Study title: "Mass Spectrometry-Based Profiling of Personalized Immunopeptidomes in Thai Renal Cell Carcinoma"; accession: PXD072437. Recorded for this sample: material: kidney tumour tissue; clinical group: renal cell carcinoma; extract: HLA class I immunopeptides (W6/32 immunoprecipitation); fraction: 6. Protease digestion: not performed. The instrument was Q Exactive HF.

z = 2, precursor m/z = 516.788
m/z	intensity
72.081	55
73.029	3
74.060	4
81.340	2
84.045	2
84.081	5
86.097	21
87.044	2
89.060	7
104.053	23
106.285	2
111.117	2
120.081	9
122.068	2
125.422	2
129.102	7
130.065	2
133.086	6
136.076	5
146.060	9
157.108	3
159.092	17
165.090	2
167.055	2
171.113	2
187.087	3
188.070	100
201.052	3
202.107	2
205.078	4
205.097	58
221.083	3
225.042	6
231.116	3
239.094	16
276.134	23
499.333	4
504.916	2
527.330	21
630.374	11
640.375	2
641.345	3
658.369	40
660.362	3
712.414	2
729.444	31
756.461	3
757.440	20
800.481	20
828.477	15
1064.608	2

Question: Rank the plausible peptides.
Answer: RAVTVMVAW (prob. 99%)

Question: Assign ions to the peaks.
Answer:
72.08  imm(V)
74.06  imm(T)
104.05  imm(M)
159.09  imm(W)
171.11  int(AV)
187.09  y1-18
205.10  y1
231.12  int(VM)
276.13  y2
499.33  a5
527.33  b5
630.37  a6
641.35  b6-17
658.37  b6
729.44  a7
757.44  b7
800.48  a8
828.48  b8

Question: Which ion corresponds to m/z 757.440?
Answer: The ion b7 accounts for m/z 757.440: the first 7 residues (RAVTVMV), charge 1+.

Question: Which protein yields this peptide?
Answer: E3 ubiquitin-protein ligase MARCHF6 (MARCHF6, O60337), residues 690 to 698.